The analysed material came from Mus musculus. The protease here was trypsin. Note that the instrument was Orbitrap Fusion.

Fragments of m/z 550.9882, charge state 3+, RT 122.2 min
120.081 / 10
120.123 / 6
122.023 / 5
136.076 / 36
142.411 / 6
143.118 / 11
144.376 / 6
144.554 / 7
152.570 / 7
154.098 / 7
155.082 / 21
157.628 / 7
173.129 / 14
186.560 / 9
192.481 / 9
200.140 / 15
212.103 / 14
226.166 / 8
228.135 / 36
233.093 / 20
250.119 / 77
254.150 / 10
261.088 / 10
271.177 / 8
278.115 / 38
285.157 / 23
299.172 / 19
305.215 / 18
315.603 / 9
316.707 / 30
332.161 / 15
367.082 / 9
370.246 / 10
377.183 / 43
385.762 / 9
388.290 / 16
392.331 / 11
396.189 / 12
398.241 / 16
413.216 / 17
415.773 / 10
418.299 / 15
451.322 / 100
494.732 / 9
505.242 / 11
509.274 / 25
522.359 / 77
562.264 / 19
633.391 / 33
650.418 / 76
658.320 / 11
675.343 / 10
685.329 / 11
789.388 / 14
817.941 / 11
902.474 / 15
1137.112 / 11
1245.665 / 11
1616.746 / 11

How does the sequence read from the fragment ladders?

The precursor at m/z 550.9882, charge 3+, has a neutral mass of 1649.943 Da.

The y ladder begins at 19.018 (water plus a proton) and is read from the C-terminus:
y1 451.322: +432.304 = K(+304.21)
y2 522.359: +71.037 = A
y3 650.418: +128.059 = Q
Final y -> MH+: 1000.53 = a gap of unknown composition

Series: b; read from: N-terminus; start: a proton (1.007):
b2 278.115: +277.108 = perhaps N + Y (order unknown)
b3 377.183: +99.068 = V
b4 505.242: +128.059 = Q
b5 562.264: +57.022 = G
b6 675.343: +113.079 = L/I
b7 789.388: +114.045 = N
b8 902.474: +113.086 = L/I

Joining the ladders at b 902.474 and y 650.418: 99.07 = V

Reading, N- to C-terminus: [gap 277.108]VQGLNLVQAK[TMTpro] (unresolved stretches are given as masses). L is written for L/I.

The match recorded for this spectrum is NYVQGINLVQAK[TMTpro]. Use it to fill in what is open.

277.108 Da is NY, whose residues add up to 277.106.
Total: 1649.943 Da calculated, 1649.943 Da from the precursor.

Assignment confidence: confident, 99%
Peaks accounted for:
Imm-Y	136.076
int. VQ-CO	200.140
y1++	226.166
int. VQ	228.135
a2	250.119
b2-NH3	261.088
b2	278.115
int. VQG	285.157
int. QGI	299.172
tag ion	305.215
b3	377.183
int. VQGI	398.241
int. QGIN	413.216
y1	451.322
b4	505.242
y2	522.359
b5	562.264
y3-NH3	633.391
y3	650.418
b6-NH3	658.320
b6	675.343
b7	789.388
b8	902.474